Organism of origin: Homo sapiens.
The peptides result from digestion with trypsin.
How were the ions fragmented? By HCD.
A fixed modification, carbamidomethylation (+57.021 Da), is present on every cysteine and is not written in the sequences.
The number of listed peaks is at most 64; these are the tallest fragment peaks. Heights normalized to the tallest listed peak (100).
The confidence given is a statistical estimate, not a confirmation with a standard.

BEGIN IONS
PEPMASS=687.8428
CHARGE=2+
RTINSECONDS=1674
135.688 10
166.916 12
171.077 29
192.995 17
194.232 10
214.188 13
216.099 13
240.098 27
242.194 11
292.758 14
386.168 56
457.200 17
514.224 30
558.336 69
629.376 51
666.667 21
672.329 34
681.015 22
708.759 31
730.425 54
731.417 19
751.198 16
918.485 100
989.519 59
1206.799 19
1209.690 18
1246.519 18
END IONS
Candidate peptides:
#1 [Acetyl]-GASQAGMTAPGTKR, 0.99
Mods: acetylation on the N-terminus
Mass error: -0.8 ppm
Explained intensity: 64%
Taxon: Homo sapiens
Order not fixed by the main ion series: G1-A2, S3-Q4, P10-R14
Identified fragments: 558.336 is y5; 629.376 is y6; 730.425 is y7; 918.485 is y9; 989.519 is y10; 171.077 is b2; 386.168 is b4; 457.200 is b5; 514.224 is b6; 240.098 is b3-H2O; 216.099 is internal SQ